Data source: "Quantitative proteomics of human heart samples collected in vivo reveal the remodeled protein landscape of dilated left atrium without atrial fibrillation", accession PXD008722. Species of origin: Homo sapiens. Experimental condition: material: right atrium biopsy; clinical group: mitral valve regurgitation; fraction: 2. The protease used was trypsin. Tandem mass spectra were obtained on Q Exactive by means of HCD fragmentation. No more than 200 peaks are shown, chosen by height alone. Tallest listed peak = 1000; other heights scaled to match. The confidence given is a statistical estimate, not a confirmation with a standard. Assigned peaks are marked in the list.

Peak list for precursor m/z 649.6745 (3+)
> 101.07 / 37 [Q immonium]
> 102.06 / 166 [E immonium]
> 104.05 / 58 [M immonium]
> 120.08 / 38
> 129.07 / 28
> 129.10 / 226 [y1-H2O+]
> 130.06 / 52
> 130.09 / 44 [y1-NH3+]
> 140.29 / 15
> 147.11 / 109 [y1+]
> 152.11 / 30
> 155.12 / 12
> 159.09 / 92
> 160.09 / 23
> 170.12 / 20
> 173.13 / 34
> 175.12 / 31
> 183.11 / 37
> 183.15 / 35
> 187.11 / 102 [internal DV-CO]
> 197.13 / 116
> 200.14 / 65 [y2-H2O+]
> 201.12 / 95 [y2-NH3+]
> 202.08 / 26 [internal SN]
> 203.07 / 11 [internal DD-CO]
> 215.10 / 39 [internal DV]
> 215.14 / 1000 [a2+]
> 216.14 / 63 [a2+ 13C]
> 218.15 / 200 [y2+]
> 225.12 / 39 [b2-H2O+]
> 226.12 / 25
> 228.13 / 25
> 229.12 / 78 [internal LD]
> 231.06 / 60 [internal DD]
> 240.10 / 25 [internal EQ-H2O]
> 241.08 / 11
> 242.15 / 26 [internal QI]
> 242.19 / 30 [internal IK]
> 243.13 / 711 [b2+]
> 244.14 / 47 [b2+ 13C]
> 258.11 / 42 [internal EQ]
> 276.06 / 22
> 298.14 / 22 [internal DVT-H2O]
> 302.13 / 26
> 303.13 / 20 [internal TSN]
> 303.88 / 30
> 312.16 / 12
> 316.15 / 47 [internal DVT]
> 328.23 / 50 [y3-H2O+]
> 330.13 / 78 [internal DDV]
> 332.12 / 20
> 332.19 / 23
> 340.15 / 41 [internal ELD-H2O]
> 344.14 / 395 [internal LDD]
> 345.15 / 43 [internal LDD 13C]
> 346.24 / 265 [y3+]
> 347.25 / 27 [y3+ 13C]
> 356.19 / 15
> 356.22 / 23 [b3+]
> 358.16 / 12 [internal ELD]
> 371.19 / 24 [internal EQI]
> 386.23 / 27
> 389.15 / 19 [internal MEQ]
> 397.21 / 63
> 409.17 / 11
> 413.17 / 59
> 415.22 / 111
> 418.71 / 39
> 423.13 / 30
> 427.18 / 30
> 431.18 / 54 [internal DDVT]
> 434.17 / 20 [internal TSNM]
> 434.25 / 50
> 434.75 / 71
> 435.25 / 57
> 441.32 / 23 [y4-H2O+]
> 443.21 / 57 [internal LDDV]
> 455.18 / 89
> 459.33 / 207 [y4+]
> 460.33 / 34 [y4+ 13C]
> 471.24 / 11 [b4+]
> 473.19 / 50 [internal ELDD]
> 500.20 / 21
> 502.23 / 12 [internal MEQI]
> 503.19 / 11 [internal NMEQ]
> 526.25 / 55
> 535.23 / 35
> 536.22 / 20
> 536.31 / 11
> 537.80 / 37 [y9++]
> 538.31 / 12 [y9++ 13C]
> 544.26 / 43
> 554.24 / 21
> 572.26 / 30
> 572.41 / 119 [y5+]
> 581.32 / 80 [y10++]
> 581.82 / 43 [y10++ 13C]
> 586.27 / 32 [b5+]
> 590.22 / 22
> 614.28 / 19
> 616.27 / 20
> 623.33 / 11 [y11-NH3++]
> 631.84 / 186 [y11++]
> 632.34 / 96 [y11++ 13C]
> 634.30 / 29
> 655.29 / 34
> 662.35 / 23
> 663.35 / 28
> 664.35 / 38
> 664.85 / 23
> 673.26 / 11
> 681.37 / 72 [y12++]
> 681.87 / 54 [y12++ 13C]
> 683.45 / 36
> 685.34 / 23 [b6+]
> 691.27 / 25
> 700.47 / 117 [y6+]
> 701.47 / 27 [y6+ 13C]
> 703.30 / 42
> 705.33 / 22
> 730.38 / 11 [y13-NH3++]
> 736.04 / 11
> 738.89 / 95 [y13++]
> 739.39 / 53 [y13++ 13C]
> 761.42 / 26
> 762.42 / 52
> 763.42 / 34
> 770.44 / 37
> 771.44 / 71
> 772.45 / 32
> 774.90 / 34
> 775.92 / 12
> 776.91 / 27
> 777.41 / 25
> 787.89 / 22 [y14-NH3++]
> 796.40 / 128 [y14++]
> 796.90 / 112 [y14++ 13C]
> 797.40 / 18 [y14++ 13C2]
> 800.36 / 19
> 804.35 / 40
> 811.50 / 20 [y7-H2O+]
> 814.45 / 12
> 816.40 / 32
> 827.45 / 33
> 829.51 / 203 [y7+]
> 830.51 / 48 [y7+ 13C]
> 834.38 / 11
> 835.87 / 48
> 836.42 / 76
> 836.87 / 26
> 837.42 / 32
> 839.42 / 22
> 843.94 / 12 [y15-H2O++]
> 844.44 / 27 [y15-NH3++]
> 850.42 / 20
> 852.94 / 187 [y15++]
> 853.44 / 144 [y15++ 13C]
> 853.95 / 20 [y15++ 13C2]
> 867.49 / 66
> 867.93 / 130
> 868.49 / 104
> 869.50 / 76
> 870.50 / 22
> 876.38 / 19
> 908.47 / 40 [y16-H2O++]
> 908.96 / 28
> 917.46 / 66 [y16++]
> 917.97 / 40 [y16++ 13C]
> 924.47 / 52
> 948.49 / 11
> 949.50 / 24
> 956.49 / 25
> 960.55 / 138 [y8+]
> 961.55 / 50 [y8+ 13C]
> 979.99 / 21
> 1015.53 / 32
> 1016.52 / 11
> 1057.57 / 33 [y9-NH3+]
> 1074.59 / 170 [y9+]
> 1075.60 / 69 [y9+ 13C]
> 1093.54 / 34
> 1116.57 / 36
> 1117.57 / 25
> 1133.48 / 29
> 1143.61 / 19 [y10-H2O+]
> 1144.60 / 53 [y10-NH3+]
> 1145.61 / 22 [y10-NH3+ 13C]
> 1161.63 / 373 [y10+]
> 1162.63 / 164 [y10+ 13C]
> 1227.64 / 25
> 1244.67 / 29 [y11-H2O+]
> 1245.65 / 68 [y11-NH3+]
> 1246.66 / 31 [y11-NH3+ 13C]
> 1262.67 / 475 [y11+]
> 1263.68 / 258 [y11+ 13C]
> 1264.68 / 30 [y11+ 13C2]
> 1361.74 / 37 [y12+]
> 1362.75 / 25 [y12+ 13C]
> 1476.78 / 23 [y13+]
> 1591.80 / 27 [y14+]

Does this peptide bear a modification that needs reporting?
None to report.

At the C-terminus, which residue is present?
The residue is lysine (K).

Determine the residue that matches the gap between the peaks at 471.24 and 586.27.
Difference 115.03, in line with aspartate (D) (residue mass 115.03).

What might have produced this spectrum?
LELDDVTSNMEQIIKAK
Conf.: 99%
Close rivals: n/a

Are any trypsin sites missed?
missed=1; after K15.

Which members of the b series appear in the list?
b2, b3, b4, b5 and b6.

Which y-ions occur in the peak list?
y1, y2, y3, y4, y5, y6, y7, y8, y9, y10, y11, y12, y13, y14, y15 and y16.

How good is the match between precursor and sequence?
Taking 649.6750 as the calculated m/z, the error equals -0.7 ppm.